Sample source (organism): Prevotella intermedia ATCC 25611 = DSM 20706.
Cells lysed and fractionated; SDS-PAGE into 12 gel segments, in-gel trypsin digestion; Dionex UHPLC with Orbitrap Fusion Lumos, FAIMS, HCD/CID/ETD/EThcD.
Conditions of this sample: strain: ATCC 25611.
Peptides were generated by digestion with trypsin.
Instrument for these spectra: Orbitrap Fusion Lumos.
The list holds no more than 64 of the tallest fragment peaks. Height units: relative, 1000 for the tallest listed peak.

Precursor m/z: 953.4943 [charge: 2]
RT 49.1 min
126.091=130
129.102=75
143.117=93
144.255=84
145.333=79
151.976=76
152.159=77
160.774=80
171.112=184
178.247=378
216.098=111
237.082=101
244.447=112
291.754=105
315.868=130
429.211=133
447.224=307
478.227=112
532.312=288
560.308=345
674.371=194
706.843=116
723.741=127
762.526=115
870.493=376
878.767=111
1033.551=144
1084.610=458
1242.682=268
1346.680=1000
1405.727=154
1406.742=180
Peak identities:
m/z 674.371: y6
m/z 870.493: y8
m/z 1033.551: y9
m/z 1346.680: y12
m/z 171.112: b1
m/z 447.224: b3
m/z 560.308: b4
m/z 129.102: y1-H2O
m/z 429.211: b3-H2O
m/z 143.117: a1
m/z 532.312: a4
Possible peptides:
* (+42.01)-KFEIPESYPVGIELDK 0.20
* K(+42.01)FEIPESYPVGIELDK 0.15
The peaks do not settle the modification site.
Neutral mass: 1904.974 Da